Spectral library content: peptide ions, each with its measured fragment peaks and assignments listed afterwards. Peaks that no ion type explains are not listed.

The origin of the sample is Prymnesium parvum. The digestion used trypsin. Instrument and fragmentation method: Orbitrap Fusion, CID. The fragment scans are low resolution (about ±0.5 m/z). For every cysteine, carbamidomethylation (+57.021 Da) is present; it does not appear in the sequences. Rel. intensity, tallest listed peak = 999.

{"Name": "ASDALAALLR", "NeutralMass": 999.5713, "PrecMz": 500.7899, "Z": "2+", "data": [[272.20, 321, "y5²⁺"], [288.25, 380, "y2"], [345.13, 315, "b4"], [401.39, 567, "y3"], [454.34, 999, "y4-H2O"], [458.22, 573, "b5"], [472.32, 514, "y4"], [491.74, 720, "precursor-H2O²⁺"], [529.32, 276, "b6"], [543.43, 734, "y5"], [600.32, 225, "b7"], [656.48, 259, "y6"], [713.41, 272, "b8"]]}
Match probability: 99%

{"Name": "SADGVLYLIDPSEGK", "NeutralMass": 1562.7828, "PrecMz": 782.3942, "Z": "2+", "data": [[412.20, 203, "b5-H2O"], [517.29, 465, "y5"], [525.34, 169, "b6-H2O"], [632.27, 999, "y6"], [688.29, 317, "b7-H2O"], [706.36, 263, "b7"], [745.40, 593, "y7"], [801.47, 216, "b8-H2O"], [819.42, 246, "b8"], [858.49, 559, "y8"], [914.54, 302, "b9-H2O"], [932.60, 539, "b9"], [1021.55, 637, "y9"], [1047.58, 212, "b10"], [1134.65, 577, "y10"], [1213.54, 246, "b12-H2O"], [1360.64, 568, "b13"], [1361.55, 118, "b13+i"]]}
Match probability: 99%